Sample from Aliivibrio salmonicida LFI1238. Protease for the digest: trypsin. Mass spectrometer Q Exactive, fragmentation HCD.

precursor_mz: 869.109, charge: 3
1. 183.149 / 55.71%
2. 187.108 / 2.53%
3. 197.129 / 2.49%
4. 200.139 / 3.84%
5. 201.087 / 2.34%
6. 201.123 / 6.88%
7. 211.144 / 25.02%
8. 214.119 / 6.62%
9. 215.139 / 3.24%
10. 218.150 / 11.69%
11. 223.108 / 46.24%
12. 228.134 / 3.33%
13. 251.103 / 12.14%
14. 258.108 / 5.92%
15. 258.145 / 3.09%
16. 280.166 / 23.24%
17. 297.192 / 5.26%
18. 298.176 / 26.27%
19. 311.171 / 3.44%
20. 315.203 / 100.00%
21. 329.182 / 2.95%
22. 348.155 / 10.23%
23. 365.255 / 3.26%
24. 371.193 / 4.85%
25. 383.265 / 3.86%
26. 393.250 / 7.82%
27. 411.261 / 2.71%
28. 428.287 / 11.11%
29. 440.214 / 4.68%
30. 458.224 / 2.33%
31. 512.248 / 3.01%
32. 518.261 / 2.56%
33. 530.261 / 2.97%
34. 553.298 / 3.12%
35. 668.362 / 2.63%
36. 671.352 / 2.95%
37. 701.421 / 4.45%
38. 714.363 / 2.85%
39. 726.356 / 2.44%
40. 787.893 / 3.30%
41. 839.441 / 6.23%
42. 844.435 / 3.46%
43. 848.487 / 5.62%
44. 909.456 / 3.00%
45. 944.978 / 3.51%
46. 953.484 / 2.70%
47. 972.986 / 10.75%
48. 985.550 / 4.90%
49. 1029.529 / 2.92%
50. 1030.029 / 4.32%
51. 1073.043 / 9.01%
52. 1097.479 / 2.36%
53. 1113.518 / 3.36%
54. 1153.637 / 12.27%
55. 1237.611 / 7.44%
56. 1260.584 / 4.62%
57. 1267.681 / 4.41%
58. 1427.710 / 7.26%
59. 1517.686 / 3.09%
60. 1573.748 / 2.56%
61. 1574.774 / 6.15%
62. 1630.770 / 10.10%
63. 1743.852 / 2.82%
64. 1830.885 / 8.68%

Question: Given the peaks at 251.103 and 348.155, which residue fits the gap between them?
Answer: With a residue mass of 97.053, proline (P) matches the gap of 97.052.

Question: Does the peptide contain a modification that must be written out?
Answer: Yes, it has carbamidomethylation on C12.

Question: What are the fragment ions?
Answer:
218.15 y(2)
315.20 y(3)
428.29 y(4)
701.42 y(7)
848.49 y(8)
985.55 y(9)
1153.64 y(11)
1267.68 y(12)
1427.71 y(13)
714.36 y(13)(2+)
1574.77 y(14)
787.89 y(14)(2+)
844.44 y(15)(2+)
972.99 y(18)(2+)
1029.53 y(19)(2+)
1073.04 y(20)(2+)
251.10 b(2)
348.16 b(3)
200.14 y(2)-H2O
201.12 y(2)-NH3
297.19 y(3)-H2O
298.18 y(3)-NH3
411.26 y(4)-NH3
530.26 b(5)-H2O
223.11 a(2)
183.15 internal PI-CO
187.11 internal SV
201.09 internal AE
211.14 internal PI
258.11 internal GAE
258.15 internal SIG
329.18 internal SIGA
371.19 internal IGAE
1030.03 y(19)(2+) iso1

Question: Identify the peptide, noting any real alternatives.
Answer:
1) SYPISIGAELFC[Carbamidomethyl]NPAHFSSVIPAK	secure, 99%

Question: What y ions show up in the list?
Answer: y2, y3, y4, y7, y8, y9, y11, y12, y13, y14, y15, y18, y19 and y20.

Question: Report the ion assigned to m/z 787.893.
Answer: m/z 787.893 is labelled y(14)(2+), which refers to the last 14 residues (FCNPAHFSSVIPAK), charge 2+.

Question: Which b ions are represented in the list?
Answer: b2 and b3.